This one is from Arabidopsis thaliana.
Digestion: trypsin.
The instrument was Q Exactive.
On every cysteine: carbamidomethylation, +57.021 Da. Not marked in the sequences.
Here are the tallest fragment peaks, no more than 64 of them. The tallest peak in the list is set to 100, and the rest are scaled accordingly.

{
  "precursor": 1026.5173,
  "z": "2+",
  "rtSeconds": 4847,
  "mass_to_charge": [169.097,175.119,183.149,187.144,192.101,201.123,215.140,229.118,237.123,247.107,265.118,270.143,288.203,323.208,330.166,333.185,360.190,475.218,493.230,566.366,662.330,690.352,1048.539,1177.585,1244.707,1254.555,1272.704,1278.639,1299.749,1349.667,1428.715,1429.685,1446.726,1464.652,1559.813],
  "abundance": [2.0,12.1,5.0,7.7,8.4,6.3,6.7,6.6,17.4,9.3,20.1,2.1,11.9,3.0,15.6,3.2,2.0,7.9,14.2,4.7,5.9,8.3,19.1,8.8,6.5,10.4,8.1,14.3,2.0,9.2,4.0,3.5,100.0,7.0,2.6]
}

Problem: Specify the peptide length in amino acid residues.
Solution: The peptide has 18 residues.

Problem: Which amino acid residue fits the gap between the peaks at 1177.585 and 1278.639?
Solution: That is a gap of 101.054, so it matches threonine (T) (residue mass 101.048).

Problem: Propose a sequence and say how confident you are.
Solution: YTIDLPATEGSTLSWELR 99%

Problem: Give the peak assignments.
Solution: 175.12 y1, 288.20 y2, 690.35 y5, 1048.54 y9, 1177.59 y10, 1278.64 y11, 1349.67 y12, 1446.73 y13, 1559.81 y14, 265.12 b2, 493.23 b4, 1428.72 y13-H2O, 1429.69 y13-NH3, 247.11 b2-H2O, 360.19 b3-H2O, 475.22 b4-H2O, 237.12 a2, 169.10 internal PA, 187.14 internal TI-CO, 201.12 internal LS, 215.14 internal TI, 229.12 internal ID, 270.14 internal PAT, 330.17 internal TID

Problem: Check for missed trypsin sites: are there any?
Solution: There are none.

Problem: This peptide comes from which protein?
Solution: Patellin-2 (PATL2, Q56ZI2), residues 594 to 611; it is shared, with other genes numbering 4.